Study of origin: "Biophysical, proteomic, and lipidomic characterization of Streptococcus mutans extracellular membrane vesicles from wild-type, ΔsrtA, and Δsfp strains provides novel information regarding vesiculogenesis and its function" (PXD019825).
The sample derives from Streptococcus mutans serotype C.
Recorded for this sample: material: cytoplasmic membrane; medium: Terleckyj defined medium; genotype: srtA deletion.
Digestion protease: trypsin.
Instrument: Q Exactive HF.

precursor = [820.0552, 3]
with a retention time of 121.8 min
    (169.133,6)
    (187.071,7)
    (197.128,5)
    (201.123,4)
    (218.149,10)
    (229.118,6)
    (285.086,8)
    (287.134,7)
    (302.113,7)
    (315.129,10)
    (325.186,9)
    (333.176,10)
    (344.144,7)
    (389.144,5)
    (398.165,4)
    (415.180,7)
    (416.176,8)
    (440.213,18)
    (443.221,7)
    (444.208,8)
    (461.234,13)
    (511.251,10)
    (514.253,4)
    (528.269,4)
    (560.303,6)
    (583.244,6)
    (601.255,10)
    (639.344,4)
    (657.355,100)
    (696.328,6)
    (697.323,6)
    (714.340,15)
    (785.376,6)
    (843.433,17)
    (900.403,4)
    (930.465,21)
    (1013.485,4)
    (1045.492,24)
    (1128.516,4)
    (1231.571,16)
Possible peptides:
#1 DAQTGQIADLDVWDSWPVQDAK (99%)
Elemental formula: C108H160N28O38
Calculated monoisotopic mass: 2457.1448 Da
Precursor mass error: -0.4 ppm
Source protein: Levansucrase (ftf, P11701)
Location: 233-254
Species: Streptococcus mutans
Precursor neutral mass: 2457.144 Da
Assignments:
- 169.133: int PV-CO
- 187.071: b2+
- 197.128: int PV
- 201.123: y2-NH3+
- 218.149: y2+
- 229.118: int DL
- 287.134: a3+
- 302.113: int WD
- 315.129: b3+
- 325.186: int PVQ
- 333.176: y3+
- 344.144: int DLD
- 389.144: int WDS
- 398.165: b4-H2O+
- 415.180: int ADLD
- 416.176: b4+
- 440.213: int PVQD
- 443.221: y4-H2O+
- 444.208: y4-NH3+
- 461.234: y4+
- 511.251: int PVQDA
- 560.303: y5+
- 583.244: b6-H2O+
- 601.255: b6+
- 639.344: y6-H2O+
- 657.355: y6+
- 696.328: b7-H2O+
- 714.340: b7+
- 785.376: b8+
- 843.433: y7+
- 900.403: b9+
- 930.465: y8+
- 1013.485: b10+
- 1045.492: y9+
- 1128.516: b11+
- 1231.571: y10+